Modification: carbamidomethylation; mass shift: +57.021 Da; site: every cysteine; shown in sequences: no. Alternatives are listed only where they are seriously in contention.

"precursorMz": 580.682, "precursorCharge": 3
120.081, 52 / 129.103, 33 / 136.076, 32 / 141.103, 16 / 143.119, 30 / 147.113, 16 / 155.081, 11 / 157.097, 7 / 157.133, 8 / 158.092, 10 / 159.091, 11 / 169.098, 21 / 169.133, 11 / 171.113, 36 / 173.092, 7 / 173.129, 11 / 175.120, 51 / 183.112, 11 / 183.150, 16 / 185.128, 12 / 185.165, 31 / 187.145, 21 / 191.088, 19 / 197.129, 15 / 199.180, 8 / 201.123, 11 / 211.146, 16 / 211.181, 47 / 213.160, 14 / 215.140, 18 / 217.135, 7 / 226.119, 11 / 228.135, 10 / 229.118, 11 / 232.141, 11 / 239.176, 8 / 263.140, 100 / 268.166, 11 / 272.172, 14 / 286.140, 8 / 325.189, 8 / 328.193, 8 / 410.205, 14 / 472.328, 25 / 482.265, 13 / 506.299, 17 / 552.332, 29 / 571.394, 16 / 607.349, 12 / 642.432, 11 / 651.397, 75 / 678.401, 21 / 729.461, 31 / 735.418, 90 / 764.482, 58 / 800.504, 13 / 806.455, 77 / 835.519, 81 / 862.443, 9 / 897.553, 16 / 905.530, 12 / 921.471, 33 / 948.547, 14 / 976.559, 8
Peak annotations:
immonium Y 136.076
y_1-NH3 158.092
y_1 175.120
internal VAG 228.135
y_2 232.141
b_5 552.332
b_6 651.397
y_6 678.401
y_7 735.418
b_7 764.482
y_8 806.455
b_8 835.519
y_9 905.530
y_10 976.559
Peptide matches:
1. NRPALVLAVAGGYLLGR [confident, 99%]
Modified residues: none
Calculated monoisotopic mass: 1739.0206 Da
Bond coverage: 9 of 16
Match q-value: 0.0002
Protein: DNA primase (SRIMR7_32500, A0ABY3Z9P8)
Observed mass: 1739.024 Da

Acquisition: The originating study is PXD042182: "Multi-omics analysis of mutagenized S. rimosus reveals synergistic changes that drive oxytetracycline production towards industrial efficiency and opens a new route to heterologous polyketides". The sample comes from Streptomyces rimosus subsp. rimosus. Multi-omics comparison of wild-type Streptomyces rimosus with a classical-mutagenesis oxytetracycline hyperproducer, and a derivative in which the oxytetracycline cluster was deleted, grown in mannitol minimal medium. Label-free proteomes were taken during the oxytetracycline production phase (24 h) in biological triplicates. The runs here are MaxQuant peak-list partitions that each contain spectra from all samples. Sample details: material: cells. Peptides were produced with trypsin as the protease. Tandem mass spectra were obtained on Q Exactive HF. Fragment m/z values are singly charged equivalents where a charge could be assigned, and as recorded otherwise.